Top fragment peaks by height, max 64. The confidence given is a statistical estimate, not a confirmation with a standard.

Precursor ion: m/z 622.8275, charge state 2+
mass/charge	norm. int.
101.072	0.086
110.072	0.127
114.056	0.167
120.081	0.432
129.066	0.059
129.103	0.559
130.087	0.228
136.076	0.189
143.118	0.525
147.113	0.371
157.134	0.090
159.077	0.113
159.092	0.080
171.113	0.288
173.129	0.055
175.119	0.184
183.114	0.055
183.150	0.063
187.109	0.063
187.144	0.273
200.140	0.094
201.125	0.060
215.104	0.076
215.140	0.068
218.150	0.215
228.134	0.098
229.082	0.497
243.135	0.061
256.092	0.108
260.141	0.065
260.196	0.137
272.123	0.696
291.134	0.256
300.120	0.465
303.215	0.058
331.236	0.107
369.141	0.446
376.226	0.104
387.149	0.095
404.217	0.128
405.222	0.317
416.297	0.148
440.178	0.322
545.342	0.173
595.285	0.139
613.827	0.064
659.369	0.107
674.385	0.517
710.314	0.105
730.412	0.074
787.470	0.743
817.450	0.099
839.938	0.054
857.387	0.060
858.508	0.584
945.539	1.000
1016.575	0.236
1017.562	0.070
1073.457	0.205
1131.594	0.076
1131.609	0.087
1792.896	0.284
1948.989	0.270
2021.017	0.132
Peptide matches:
1. [Acetyl]-ADASALEELRK	confident, 99%
PTMs: acetylation on the N-terminus; Molecular formula: C52H89N15O20; Calculated monoisotopic mass: 1243.6408 Da; Error: -0.3 ppm; Source protein: MPN domain-containing protein (Tb03.1J15.630, Q57XW1); Neutral mass: 1243.640 Da
What each peak is: 114.056 [b1]; 129.103 [y1-H2O]; 130.087 [y1-NH3]; 147.113 [y1]; 159.077 [internal-AS]; 215.140 [internal-LE-CO]; 229.082 [b2]; 243.135 [internal-LE]; 272.123 [a3]; 300.120 [b3]; 303.215 [y2]; 369.141 [b4-H2O]; 387.149 [b4]; 416.297 [y3]; 440.178 [b5-H2O]; 545.342 [y4]; 613.827 [p-H2O^2]; 674.385 [y5]; 787.470 [y6]; 858.508 [y7]; 945.539 [y8]; 1016.575 [y9]; 1131.594 [y10]

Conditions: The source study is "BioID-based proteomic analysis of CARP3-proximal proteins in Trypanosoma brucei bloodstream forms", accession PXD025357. The biological material was derived from Trypanosoma brucei. Protease used: trypsin. Spectra were acquired on Q Exactive. Multiply charged fragments may be listed at their singly charged m/z, since the data were charge-deconvoluted.